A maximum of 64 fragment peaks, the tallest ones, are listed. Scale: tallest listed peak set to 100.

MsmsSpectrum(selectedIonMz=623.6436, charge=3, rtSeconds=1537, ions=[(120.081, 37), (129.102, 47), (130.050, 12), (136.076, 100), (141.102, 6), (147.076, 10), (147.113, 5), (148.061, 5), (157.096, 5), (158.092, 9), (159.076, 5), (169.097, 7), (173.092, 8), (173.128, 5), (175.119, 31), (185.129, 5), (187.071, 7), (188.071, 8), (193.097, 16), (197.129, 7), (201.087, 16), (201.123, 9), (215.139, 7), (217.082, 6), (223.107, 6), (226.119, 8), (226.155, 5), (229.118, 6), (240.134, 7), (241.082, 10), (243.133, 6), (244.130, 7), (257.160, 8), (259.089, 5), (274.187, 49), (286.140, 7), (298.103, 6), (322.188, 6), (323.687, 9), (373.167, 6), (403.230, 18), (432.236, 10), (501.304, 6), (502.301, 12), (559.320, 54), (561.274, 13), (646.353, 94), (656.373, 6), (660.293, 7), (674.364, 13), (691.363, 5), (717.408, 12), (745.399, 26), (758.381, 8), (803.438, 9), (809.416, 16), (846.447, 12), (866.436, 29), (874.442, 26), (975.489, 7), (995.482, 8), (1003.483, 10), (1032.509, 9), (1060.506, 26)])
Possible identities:
#1 FQRELAEEGYSGVEVR, 0.99
Monoisotopic mass: 1867.9064 Da
Measured neutral mass: 1867.909 Da
Cleavage: one end was not made by the enzyme
Stretches of unproven order: F1-R3
Ions assigned: Imm-F = 120.081; int GV-CO = 129.102; Imm-Y = 136.076; int GV = 157.096; y_1-NH3 = 158.092; int EG-CO = 159.076; int AE-CO = 173.092; y_1 = 175.119; int LA = 185.129; int EG = 187.071; int AE = 201.087; int VE-CO = 201.123; int EL-CO = 215.139; int SGV-H2O = 226.119; int VE = 229.118; int EL = 243.133; int SGV = 244.130; y_2-NH3 = 257.160; y_2 = 274.187; int GVE = 286.140; y_3 = 403.230; b_3 = 432.236; y_4 = 502.301; y_5 = 559.320; b_4 = 561.274; y_6 = 646.353; b_5 = 674.364; a_6 = 717.408; b_6 = 745.399; y_7 = 809.416; a_7 = 846.447; y_8 = 866.436; b_7 = 874.442; a_8 = 975.489; y_9 = 995.482; b_8 = 1003.483; a_9 = 1032.509; b_9 = 1060.506

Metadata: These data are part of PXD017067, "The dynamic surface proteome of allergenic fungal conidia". Proteins were subjected to digestion with trypsin. The mass spectrometer used for acquisition was Q Exactive.